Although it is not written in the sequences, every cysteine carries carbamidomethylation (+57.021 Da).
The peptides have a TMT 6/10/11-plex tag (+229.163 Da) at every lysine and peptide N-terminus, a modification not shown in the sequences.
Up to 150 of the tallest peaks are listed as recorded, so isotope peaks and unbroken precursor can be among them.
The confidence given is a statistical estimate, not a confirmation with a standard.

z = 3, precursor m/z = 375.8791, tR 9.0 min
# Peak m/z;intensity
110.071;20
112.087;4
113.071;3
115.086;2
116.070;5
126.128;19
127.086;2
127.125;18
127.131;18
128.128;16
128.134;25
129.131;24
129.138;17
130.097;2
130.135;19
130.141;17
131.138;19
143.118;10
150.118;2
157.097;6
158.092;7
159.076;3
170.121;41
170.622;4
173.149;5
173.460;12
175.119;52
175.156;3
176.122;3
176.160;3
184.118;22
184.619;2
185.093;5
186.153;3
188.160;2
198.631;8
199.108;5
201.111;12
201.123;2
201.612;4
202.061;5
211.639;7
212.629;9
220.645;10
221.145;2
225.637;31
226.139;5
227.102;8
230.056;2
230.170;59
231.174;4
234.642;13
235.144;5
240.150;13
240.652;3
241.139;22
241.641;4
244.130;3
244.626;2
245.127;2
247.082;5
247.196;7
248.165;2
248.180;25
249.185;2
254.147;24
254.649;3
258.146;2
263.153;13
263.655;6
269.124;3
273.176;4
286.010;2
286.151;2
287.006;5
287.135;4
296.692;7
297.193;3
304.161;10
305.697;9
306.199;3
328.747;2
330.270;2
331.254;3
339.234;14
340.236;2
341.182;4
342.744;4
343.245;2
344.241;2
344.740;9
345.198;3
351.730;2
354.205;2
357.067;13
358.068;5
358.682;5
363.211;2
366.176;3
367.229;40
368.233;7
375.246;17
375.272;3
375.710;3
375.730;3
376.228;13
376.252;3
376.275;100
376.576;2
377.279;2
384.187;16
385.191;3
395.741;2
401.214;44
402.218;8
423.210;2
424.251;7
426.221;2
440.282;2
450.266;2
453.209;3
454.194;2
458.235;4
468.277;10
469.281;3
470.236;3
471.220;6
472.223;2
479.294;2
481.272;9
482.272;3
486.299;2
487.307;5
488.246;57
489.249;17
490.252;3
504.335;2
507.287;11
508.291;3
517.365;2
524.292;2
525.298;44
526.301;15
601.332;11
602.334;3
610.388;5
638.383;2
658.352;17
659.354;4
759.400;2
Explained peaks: 110.071 (immonium H) | 112.087 (immonium R-NH3) | 126.128 (tag reporter) | 127.125 (tag reporter) | 127.131 (tag reporter) | 128.128 (tag reporter) | 128.134 (tag reporter) | 129.131 (tag reporter) | 129.138 (tag reporter) | 130.135 (tag reporter) | 130.141 (tag reporter) | 131.138 (tag reporter) | 157.097 (SP-CO internal) | 158.092 (y1-NH3+) | 159.076 (TG internal) | 175.119 (y1+) | 176.122 (y1+ 13C) | 184.118 (b1++) | 184.619 (b1++ 13C) | 185.093 (SP internal) | 199.108 (PE-CO internal) | 201.111 (y3++) | 201.123 (IS internal) | 201.612 (y3++ 13C) | 225.637 (b2-H2O++) | 226.139 (b2-H2O++ 13C) | 227.102 (PE internal) | 230.170 (whole tag) | 231.174 (whole tag 13C) | 234.642 (b2++) | 235.144 (b2++ 13C) | 244.626 (y4++) | 254.147 (b3-H2O++) | 254.649 (b3-H2O++ 13C) | 258.146 (GIS internal) | 263.153 (b3++) | 263.655 (b3++ 13C) | 286.151 (y2-H2O+) | 287.135 (y2-NH3+) | 304.161 (y2+) | 339.234 (a1+) | 340.236 (a1+ 13C) | 354.205 (b5-H2O++) | 363.211 (b5++) | 367.229 (b1+) | 368.233 (b1+ 13C) | 384.187 (y3-NH3+) | 385.191 (y3-NH3+ 13C) | 401.214 (y3+) | 402.218 (y3+ 13C) | 440.282 (a2+) | 450.266 (b2-H2O+) | 468.277 (b2+) | 469.281 (b2+ 13C) | 470.236 (y4-H2O+) | 471.220 (y4-NH3+) | 472.223 (y4-NH3+ 13C) | 488.246 (y4+) | 489.249 (y4+ 13C) | 490.252 (y4+ 13C2) | 507.287 (b3-H2O+) | 508.291 (b3-H2O+ 13C) | 525.298 (b3+) | 526.301 (b3+ 13C) | 601.332 (y5+) | 602.334 (y5+ 13C) | 610.388 (a4+) | 638.383 (b4+) | 658.352 (y6+) | 659.354 (y6+ 13C) | 759.400 (y7+)
Best candidate: HTGISPER 0.99
Modified residues: only the fixed ones | Molecular formula: C45[13C]4H81N14[15N]O15 | Theoretical neutral mass: 1124.6141 Da | Backbone bonds with an ion: 7 of 7 | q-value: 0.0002 | Neutral mass: 1124.615 Da | Order not fixed by the main ion series: none

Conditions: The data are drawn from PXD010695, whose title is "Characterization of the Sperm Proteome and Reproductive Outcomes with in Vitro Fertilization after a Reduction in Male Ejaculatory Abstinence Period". Taxonomy: Homo sapiens. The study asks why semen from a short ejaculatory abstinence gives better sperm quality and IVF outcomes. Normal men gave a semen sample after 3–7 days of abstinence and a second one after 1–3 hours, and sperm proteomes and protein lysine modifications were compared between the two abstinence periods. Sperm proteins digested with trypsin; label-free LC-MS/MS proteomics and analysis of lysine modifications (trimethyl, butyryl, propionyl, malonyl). Digestion enzyme: trypsin. MS/MS on Orbitrap Fusion, fragmentation by HCD.